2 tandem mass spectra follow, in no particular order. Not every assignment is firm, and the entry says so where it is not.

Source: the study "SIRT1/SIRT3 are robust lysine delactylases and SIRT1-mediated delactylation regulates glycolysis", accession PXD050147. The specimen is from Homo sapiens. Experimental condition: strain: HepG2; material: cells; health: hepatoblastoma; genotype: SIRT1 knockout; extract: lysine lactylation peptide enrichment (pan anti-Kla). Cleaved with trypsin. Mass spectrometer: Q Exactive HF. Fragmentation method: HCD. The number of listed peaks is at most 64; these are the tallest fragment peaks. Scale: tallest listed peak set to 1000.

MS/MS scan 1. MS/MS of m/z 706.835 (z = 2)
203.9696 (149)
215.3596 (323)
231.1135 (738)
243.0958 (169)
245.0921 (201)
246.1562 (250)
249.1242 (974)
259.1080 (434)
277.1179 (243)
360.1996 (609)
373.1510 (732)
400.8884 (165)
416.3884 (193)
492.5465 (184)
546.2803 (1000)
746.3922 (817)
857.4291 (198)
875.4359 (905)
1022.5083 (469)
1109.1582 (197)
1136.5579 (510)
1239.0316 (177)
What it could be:
  EFNFEK[Lactyl]WNAR	likely, 75%
  none of these	unlikely, 25%
Ion assignments:
246.1562  y2 +AR
360.1996  y3 +N
546.2803  y4 +W
746.3922  y5 +K[Lactyl]
875.4359  y6 +E
1022.5083  y7 +F
1136.5579  y8 +N
277.1179  b2 +EF
857.4291  y6-H2O
259.1080  b2-H2O
373.1510  b3-H2O
249.1242  a2

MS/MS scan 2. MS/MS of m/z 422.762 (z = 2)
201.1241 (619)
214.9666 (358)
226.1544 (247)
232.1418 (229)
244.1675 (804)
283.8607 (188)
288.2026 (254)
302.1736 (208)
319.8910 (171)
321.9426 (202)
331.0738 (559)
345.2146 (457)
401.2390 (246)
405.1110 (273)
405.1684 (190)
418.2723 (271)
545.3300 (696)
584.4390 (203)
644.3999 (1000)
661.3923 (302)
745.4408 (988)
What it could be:
  VTVK[Lactyl]TPK	likely, 75%
  none of these	unlikely, 25%
Ion assignments:
244.1675  y2 +PK
345.2146  y3 +T
545.3300  y4 +K[Lactyl]
644.3999  y5 +V
745.4408  y6 +T
201.1241  b2 +VT
226.1544  y2-H2O
302.1736  internal-K[Lactyl]T
401.2390  internal-TVK[Lactyl]